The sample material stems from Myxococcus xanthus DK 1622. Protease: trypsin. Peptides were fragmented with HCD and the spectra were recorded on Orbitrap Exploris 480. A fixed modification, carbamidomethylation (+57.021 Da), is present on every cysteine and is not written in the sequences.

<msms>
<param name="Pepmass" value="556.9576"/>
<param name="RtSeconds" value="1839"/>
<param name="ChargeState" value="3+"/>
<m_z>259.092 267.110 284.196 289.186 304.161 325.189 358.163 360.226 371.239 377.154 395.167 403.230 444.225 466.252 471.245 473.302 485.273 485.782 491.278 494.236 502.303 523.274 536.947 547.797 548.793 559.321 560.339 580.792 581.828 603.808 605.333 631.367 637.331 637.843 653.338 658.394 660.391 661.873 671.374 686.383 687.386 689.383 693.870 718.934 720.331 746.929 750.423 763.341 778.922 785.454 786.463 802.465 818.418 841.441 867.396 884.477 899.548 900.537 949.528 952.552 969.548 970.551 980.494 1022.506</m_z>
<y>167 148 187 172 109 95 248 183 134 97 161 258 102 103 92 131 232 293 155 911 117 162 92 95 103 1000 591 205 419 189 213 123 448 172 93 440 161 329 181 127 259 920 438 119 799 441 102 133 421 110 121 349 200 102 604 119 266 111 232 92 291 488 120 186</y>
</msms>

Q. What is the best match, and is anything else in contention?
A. HEQVPEFLESLAAAK
Confidence in the match: confident, 99%

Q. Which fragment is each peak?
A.
| m/z | ion |
|---|---|
| 267.110 | b(2) |
| 289.186 | y(3) |
| 325.189 | internal-QVP |
| 360.226 | y(4) |
| 377.154 | b(3)-H2O |
| 395.167 | b(3) |
| 473.302 | y(5) |
| 494.236 | b(4) |
| 560.339 | y(6) |
| 637.843 | y(12)++ |
| 671.374 | y(7)-H2O |
| 689.383 | y(7) |
| 720.331 | b(6) |
| 785.454 | y(8)-NH3 |
| 802.465 | y(8) |
| 867.396 | b(7) |
| 949.528 | y(9) |
| 980.494 | b(8) |
Likely co-fragmented peptide: GEYDLAGFCVGVVER, charge 3, m/z 557.60; its peaks: y(2) 304.161, y(3) 403.230, y(5) 559.321, y(7) 818.418, y(9) 1022.506